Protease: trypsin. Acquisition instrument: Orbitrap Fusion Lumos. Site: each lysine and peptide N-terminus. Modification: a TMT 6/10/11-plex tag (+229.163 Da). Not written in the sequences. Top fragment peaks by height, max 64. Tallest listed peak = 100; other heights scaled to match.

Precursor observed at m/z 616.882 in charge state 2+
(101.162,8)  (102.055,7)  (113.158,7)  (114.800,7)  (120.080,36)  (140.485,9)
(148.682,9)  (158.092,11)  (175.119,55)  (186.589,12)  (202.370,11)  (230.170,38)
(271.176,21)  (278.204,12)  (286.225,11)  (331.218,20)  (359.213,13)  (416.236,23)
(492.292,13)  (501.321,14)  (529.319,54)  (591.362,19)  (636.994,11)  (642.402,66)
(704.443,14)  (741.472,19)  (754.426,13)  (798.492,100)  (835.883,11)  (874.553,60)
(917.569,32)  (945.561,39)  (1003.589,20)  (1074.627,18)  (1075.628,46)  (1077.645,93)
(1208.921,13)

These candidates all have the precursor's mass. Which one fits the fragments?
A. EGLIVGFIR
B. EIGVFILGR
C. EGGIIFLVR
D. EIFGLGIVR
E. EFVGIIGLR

A, that is, EGLIVGFIR.

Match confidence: almost certain, 99%
Ions assigned:
imm. E	102.055
imm. F	120.080
y1-NH3	158.092
y1	175.119
cleaved tag	230.170
y2-NH3	271.176
a1	331.218
b1	359.213
b2	416.236
y4	492.292
a3	501.321
b3	529.319
y5	591.362
b4	642.402
y6	704.443
b5	741.472
b6	798.492
y8	874.553
a7	917.569
b7	945.561